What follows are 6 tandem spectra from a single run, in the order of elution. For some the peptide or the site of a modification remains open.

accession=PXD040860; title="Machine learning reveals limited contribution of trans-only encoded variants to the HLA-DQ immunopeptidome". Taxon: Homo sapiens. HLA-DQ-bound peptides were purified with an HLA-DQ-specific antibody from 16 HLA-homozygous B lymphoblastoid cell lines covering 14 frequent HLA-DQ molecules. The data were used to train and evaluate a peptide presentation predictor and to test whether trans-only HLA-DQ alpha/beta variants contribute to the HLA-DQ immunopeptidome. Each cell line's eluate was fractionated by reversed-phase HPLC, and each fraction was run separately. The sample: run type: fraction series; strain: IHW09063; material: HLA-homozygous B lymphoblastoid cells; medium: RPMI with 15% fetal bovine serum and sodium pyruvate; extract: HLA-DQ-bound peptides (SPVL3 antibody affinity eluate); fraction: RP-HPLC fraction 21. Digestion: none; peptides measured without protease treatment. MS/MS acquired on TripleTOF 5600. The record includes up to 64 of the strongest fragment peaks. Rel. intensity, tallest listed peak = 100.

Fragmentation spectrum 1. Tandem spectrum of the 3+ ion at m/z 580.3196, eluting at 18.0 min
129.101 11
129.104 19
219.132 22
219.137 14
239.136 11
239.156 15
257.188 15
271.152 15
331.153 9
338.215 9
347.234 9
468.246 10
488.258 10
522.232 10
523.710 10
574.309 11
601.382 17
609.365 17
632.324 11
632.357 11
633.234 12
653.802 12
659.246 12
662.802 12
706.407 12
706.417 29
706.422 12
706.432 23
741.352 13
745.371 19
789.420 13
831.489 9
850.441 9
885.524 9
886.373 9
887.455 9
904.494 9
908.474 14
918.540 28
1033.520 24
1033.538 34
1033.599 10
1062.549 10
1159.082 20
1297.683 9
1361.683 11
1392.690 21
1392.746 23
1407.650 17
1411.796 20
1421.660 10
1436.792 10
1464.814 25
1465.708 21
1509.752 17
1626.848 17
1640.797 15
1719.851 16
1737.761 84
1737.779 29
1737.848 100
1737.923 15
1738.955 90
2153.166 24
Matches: {"AKKDIFGASDPYVKLS": "probable, 90%"}
Molecular formula: C80H127N19O24
Theoretical neutral mass: 1737.9301 Da
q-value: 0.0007
Organism: Homo sapiens
Matched peaks: 219.132 is y2; 347.234 is y3; 574.309 is prec-18^3; 609.365 is y5; 706.417 is y6; 831.489 is b8; 908.474 is y8; 918.540 is b9; 1033.538 is b10; 1392.690 is b13; 1738.955 is prec

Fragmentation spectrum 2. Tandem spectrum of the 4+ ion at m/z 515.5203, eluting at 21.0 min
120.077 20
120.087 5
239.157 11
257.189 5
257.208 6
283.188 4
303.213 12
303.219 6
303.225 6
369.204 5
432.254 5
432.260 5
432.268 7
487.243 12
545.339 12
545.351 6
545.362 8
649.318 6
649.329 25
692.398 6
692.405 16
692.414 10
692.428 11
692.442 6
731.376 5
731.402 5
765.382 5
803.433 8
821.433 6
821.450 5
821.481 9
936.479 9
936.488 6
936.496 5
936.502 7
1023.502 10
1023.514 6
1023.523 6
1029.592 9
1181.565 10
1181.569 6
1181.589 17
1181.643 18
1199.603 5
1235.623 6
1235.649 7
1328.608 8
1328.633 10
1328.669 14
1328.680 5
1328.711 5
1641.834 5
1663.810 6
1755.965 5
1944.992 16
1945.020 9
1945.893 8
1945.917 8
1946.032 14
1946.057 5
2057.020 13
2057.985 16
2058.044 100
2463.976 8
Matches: {"LPGKSTFFGTSDEFIEKR": "secure, 99%"}
Molecular formula: C94H143N23O29
Theoretical neutral mass: 2058.0422 Da
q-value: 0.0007
Organism: Homo sapiens
Matched peaks: 303.213 is y2; 432.254 is y3; 487.243 is y17^4; 545.339 is y4; 649.329 is y17^3; 692.405 is y5; 731.402 is b7; 803.433 is y6-18; 821.450 is y6; 936.479 is y7; 1023.514 is y8; 1181.589 is y10; 1328.633 is y11; 1663.810 is y14; 1945.917 is y17

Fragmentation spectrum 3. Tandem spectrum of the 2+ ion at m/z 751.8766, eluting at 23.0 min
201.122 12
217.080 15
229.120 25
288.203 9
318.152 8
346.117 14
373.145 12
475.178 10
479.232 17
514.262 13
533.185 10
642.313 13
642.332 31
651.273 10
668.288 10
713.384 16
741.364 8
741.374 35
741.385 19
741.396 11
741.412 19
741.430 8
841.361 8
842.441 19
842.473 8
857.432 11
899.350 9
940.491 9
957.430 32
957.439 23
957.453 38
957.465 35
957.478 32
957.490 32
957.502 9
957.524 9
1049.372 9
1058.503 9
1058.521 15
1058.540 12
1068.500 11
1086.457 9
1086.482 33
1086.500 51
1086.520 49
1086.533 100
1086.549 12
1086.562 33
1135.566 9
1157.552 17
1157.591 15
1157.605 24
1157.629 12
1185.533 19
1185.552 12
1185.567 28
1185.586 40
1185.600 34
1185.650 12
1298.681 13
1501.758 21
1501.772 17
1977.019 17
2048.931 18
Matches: {"RLDEAGVTDEVLDA": "secure, 99%"}
Molecular formula: C62H103N17O26
Theoretical neutral mass: 1501.7260 Da
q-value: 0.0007
Organism: Homo sapiens
Matched peaks: 479.232 is b9^2; 514.262 is b4; 642.313 is b6; 713.384 is a7; 741.385 is b7; 842.441 is b8; 957.465 is b9; 1058.503 is a10; 1068.500 is b10-18; 1086.500 is b10; 1185.567 is b11; 1298.681 is b12

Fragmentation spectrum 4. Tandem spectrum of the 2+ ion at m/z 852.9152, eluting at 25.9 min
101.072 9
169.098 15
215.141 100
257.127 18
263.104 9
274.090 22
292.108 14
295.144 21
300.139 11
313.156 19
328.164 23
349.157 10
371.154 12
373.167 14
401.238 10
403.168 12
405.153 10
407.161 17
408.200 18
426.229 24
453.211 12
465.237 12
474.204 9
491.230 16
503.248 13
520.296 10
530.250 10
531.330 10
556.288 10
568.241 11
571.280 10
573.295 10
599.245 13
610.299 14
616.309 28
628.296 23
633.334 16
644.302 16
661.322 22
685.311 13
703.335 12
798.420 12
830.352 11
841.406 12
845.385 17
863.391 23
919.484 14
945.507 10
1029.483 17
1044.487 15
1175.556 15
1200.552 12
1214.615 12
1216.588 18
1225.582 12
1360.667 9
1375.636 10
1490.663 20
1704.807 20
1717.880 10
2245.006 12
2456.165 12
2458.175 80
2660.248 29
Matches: {"AANAYGISDPSQISDPV": "secure, 99%"}
Molecular formula: C73H113N19O28
Theoretical neutral mass: 1703.8002 Da
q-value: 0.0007
Organism: Homo sapiens
Matched peaks: 101.072 is imm Q; 215.141 is y2; 257.127 is b3; 295.144 is int(PSQ-18); 313.156 is int(PSQ); 328.164 is b4; 349.157 is int(NAY); 474.204 is b5-17; 491.230 is b5; 530.250 is b6-18; 628.296 is int(PSQISD); 633.334 is a7; 644.302 is b7-17; 661.322 is b7; 845.385 is b9-18; 863.391 is b9; 1029.483 is b11-18; 1044.487 is y10; 1175.556 is b12; 1214.615 is y12; 1360.667 is y13-17; 1375.636 is b14; 1490.663 is b15; 1704.807 is prec

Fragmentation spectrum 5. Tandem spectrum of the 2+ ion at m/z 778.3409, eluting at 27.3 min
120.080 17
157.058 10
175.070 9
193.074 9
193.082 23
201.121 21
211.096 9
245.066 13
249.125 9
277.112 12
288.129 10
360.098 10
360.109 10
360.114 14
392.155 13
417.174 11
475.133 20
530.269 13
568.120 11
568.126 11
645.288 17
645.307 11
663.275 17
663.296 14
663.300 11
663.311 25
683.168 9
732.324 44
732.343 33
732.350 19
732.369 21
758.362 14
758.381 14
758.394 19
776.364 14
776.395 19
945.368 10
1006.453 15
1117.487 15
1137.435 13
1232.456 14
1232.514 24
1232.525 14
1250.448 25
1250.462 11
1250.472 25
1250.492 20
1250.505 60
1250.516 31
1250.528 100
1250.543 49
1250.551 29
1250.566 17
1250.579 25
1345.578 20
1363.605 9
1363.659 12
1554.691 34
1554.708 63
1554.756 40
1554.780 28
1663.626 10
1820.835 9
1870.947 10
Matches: {"LGTFEDIDDEDISS": "probable, 90%"}
Molecular formula: C65H98N14O30
Theoretical neutral mass: 1554.6573 Da
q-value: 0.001
Organism: Homo sapiens
Matched peaks: 120.080 is imm F; 175.070 is y2-18; 193.082 is y2; 360.109 is int(DDE); 475.133 is int(DDED); 530.269 is b5-18; 645.288 is b6-18; 663.300 is b6; 758.381 is b7-18; 776.395 is b7; 1006.453 is b9; 1117.487 is b10-18; 1137.435 is y10; 1232.514 is b11-18; 1250.505 is b11; 1345.578 is b12-18; 1363.605 is b12

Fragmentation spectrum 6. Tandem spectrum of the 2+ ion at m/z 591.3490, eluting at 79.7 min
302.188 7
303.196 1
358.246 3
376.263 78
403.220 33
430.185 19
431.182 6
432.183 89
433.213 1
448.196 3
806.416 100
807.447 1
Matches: unidentified